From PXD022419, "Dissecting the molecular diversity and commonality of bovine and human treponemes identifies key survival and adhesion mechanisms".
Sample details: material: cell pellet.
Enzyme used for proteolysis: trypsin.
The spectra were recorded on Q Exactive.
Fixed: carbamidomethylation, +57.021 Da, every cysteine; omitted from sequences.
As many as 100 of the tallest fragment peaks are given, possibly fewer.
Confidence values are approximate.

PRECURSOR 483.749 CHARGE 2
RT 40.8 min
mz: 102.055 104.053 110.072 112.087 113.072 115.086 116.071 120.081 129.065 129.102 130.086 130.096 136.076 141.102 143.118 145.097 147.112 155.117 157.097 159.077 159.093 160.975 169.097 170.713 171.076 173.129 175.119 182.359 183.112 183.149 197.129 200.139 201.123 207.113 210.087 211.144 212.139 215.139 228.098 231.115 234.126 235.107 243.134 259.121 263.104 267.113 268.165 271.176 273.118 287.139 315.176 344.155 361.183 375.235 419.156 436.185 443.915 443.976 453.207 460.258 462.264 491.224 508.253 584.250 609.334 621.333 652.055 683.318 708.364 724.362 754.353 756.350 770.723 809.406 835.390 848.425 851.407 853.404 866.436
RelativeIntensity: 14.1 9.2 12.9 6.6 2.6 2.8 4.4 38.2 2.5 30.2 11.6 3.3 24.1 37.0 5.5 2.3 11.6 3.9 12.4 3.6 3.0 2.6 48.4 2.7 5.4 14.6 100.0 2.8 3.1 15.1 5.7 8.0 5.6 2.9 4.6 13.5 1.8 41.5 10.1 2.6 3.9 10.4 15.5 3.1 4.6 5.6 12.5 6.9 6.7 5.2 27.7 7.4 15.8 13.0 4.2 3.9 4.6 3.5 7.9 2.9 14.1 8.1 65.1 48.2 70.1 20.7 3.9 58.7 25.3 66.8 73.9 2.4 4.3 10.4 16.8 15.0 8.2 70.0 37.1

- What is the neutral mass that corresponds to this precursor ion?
  965.483 Da, the result of (m/z minus 1.00728) times 2.

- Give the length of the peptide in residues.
  Its length is 8 residues.

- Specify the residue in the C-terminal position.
  Arginine, written R.

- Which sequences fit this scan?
  IEDFSSIR - near certain

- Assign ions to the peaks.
  102.055 = imm(E) | 112.087 = imm(R-17) | 120.081 = imm(F) | 175.119 = y1 | 215.139 = a2 | 243.134 = b2 | 271.176 = y2-17 | 375.235 = y3 | 462.264 = y4 | 609.334 = y5 | 724.362 = y6 | 835.390 = y7-18 | 853.404 = y7
Probably mixed in: VGTSIFGER/2 at m/z 483.26, with 157.097 = b2 | 361.183 = y3 | 508.253 = y4 | 621.333 = y5 | 708.364 = y6 | 866.436 = y8